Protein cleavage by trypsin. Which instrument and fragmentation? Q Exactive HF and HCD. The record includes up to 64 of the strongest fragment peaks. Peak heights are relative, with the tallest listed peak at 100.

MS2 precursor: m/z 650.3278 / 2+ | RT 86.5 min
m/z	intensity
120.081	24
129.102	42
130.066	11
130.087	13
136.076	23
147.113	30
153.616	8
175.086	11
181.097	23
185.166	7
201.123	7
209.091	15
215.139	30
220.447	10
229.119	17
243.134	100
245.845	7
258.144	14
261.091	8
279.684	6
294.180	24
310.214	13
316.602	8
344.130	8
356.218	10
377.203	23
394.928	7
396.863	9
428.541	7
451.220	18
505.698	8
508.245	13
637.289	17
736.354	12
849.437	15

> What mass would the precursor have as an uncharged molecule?
(m/z − 1.00728) × 2 = 1298.641 Da.

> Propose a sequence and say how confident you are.
[-17.0265]-QPLELVEMTEK [0.99]

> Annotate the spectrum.
129.102: y1-H2O; 130.087: y1-NH3; 147.113: y1; 181.097: a2; 209.091: b2; 258.144: y2-H2O; 294.180: a3; 356.218: internal-LEL; 377.203: y3; 451.220: b4; 508.245: y4; 637.289: y5; 736.354: y6; 849.437: y7

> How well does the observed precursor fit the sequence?
The m/z calculates to 650.3287, so the error is -1.4 ppm.

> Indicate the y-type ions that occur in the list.
y1, y3, y4, y5, y6 and y7.

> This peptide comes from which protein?
Small ribosomal subunit protein uS9 (rpsI, A0ABU5W4Z0, Aeromonas caviae), residues 50 to 60 (not unique: other genes encoding it, 2).